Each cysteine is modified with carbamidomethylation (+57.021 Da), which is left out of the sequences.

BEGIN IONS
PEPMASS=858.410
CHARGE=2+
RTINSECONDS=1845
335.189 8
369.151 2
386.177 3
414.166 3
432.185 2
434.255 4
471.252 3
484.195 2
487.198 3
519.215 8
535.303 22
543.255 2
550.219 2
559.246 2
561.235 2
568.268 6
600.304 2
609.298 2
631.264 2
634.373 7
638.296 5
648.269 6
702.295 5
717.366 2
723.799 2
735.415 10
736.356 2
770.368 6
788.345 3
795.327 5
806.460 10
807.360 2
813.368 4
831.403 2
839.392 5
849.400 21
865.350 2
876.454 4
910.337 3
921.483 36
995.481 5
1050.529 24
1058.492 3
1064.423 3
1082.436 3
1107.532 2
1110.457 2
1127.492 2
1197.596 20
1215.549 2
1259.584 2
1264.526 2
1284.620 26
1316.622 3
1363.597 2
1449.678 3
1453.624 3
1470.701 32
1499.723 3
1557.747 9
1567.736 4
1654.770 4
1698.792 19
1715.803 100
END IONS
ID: ASSWSFEDATVTVSTK [very high, 99%]
Monoisotopic mass: 1714.8050 Da
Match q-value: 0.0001
From protein: Ribophorin II C-terminal domain-containing protein (PDIGIT_LOCUS8698, A0A9W4XKT3)
Taxon: Periconia digitata
Observed mass: 1714.805 Da
Peptide ends: one end was not made by the enzyme
Matched peaks: {"y3": 335.189, "y4": 434.255, "y5": 535.303, "y6": 634.373, "y7": 735.415, "y8": 806.460, "y9": 921.483, "y10": 1050.529, "y11": 1197.596, "y12": 1284.620, "y13": 1470.701, "y14": 1557.747, "b4": 432.185, "b5": 519.215, "b7": 795.327, "b8": 910.337, "b10": 1082.436, "y14-H2O++": 770.368, "b6-H2O": 648.269, "b10-H2O": 1064.423, "b12-H2O": 1264.526, "b13-H2O": 1363.597, "precursor-H2O++": 849.400, "precursor": 1715.803}

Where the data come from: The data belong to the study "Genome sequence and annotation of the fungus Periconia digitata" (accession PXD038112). Taxonomy: Periconia digitata. Sample details: strain: Y3 (CNCM I-4278); material: mycelium. Peptides were produced with trypsin as the protease. Data acquired on timsTOF Pro.